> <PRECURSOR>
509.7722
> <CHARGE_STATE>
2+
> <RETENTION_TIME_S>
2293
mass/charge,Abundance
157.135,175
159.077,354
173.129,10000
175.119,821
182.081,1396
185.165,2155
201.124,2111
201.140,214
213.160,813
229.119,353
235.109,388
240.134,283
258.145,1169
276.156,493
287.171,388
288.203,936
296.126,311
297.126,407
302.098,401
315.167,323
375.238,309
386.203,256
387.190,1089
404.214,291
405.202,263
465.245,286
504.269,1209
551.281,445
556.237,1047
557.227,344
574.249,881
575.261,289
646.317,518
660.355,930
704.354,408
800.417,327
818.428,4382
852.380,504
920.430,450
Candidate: SIGTGVVEEK 99%
Modified residues: none
Chemical formula: C43H75N11O17
Calculated monoisotopic mass: 1017.5342 Da
Intensity explained: 62%
Bond coverage: 6 of 9
Residues the ladder does not order: S1-I2, G5-V6, E9-K10
Fragment ions: 159.08 (GT internal), 173.13 (a2), 201.12 (b2), 229.12 (VE internal), 240.13 (b3-18), 258.15 (b3), 276.16 (y2), 315.17 (GTGV internal), 387.19 (y3-18), 405.20 (y3), 504.27 (y4), 660.36 (y6), 800.42 (y8-18), 818.43 (y8)

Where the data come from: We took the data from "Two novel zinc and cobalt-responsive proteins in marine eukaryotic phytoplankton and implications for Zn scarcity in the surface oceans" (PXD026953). The sample: organism: Thalassiosira pseudonana; strain: CCMP1335; material: whole cells; treatment: cobalt added (no zinc); time: log phase; medium: EDTA-buffered trace metal seawater medium. The proteins had been digested by trypsin. Instrument | Q Exactive.